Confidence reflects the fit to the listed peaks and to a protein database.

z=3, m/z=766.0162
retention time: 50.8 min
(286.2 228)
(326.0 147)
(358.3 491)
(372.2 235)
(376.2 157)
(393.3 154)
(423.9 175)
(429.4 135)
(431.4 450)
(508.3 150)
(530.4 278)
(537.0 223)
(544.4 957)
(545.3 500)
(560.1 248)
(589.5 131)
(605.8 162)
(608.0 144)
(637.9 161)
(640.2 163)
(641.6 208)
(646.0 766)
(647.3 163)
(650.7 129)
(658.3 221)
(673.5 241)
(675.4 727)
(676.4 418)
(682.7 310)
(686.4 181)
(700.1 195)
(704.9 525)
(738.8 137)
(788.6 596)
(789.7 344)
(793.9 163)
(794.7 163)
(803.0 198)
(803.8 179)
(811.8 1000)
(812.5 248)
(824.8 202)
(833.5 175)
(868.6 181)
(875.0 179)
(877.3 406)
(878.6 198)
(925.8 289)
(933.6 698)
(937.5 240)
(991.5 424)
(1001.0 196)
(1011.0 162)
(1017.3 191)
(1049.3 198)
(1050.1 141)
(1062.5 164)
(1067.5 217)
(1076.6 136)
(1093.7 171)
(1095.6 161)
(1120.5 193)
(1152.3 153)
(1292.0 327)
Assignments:
431.4: y3 +QQR
544.4: y4 +L
675.4: y5 +M
788.6: y6 +L
682.7: y11²⁺
875.0: y14²⁺ +QQE
925.8: y15²⁺ +T
376.2: b3 +EM[Oxidation]V
811.8: b14²⁺
877.3: b15²⁺ +M
286.2: y2-NH3
358.3: b3-H2O
530.4: b5-H2O
1062.5: b9-H2O
658.3: b6-H2O or y5-NH3
933.6: b16²⁺ or b8
789.7: y6 iso1
Putative peptide: EM[Oxidation]VATQQEM[Oxidation]NDAQLMLQQR (very strong)
Backbone bonds with an ion: 8 of 18
Protein match: NADH dehydrogenase [ubiquinone] 1 beta subcomplex subunit 7 (NDUFB7, F1SCH1)
Residues: 38-56
Protein's organism: Sus scrofa

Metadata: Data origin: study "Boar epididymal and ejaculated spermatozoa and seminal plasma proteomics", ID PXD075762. The sample is from Sus scrofa domesticus. SDS protein extraction, SDS-PAGE (4-20%) cut into 20 bands, in-gel digestion, C18 zip-tip cleanup; nanoLC (PepMap C18 50 cm, 90 min gradient) on LTQ Orbitrap Velos, positive DDA top-20 CID. Sample details: strain: Pietrain; material: ejaculated spermatozoa; health: mature fertile; fraction: gel band 16; extract: SDS extraction, SDS-PAGE in-gel tryptic digest. The enzyme used for digestion was trypsin. For these measurements the instrument was LTQ Orbitrap Velos and fragmentation was done by CID. The fragment scans are low resolution (about ±0.5 m/z).